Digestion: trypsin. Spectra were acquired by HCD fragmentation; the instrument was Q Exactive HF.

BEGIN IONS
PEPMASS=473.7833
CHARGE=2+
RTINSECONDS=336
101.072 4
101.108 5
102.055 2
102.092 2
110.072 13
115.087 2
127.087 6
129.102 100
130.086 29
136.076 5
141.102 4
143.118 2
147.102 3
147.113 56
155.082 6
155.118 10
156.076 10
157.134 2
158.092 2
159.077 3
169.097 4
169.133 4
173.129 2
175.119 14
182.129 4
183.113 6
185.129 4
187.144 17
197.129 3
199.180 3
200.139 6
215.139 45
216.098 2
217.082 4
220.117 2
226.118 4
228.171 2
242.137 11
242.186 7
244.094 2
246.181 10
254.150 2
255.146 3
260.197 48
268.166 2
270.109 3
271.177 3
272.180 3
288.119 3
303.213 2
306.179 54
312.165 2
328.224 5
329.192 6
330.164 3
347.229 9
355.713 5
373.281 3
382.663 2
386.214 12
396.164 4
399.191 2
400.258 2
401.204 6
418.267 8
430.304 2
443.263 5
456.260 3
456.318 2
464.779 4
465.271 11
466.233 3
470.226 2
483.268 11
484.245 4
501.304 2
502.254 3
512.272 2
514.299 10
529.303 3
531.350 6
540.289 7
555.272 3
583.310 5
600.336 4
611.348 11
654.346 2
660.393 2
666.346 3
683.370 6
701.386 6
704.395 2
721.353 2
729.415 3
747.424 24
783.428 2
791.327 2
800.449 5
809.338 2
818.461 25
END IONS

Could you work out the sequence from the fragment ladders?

A precursor at m/z 473.7833 with charge 2+ means a neutral mass of 945.552 Da.

y series | from C-terminus | start H2O + H+ (19.018):
y1 147.113: +128.095 = K
y2 246.181: +99.068 = V
y3 347.229: +101.048 = T
y4 418.267: +71.038 = A
y5 531.350: +113.083 = L/I
y6 660.393: +129.043 = E
y7 747.424: +87.031 = S
y8 818.461: +71.037 = A
From the final y ion to the full peptide (MH+): 128.10 = K

Starting from a proton (1.007), the b series reads from the N-terminus:
b2 200.139: +199.132 = a gap (could be A + K, in either order)
b 529.303: +329.164 = an unassigned stretch
b 600.336: +71.033 = A
b 701.386: +101.050 = T
b 800.449: +99.063 = V
MH+ less water exceeds the last b ion by 128.10, corresponding to K

With a calculated mass of 945.549 Da, KASEIATVK is the matched peptide. The masses do not tell L from I, so that choice is not read from the ladders.

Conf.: 0.99
Interpreted peaks: 101.108 [a1] | 102.055 [imm. E] | 129.102 [y1-H2O] | 130.086 [y1-NH3] | 147.113 [y1] | 182.129 [b2-H2O] | 183.113 [b2-NH3] | 200.139 [b2] | 228.171 [y2-H2O] | 246.181 [y2] | 270.109 [internal ASE-H2O] | 288.119 [internal ASE] | 330.164 [internal SEI] | 347.229 [y3] | 399.191 [b4-NH3] | 400.258 [y4-H2O] | 401.204 [internal ASEI] | 418.267 [y4] | 464.779 [precursor-H2O++] | 465.271 [precursor-NH3++] | 501.304 [a5] | 512.272 [b5-NH3] | 529.303 [b5] | 531.350 [y5] | 583.310 [b6-NH3] | 600.336 [b6] | 660.393 [y6] | 683.370 [b7-H2O] | 701.386 [b7] | 729.415 [y7-H2O] | 747.424 [y7] | 783.428 [b8-NH3] | 800.449 [b8] | 818.461 [y8]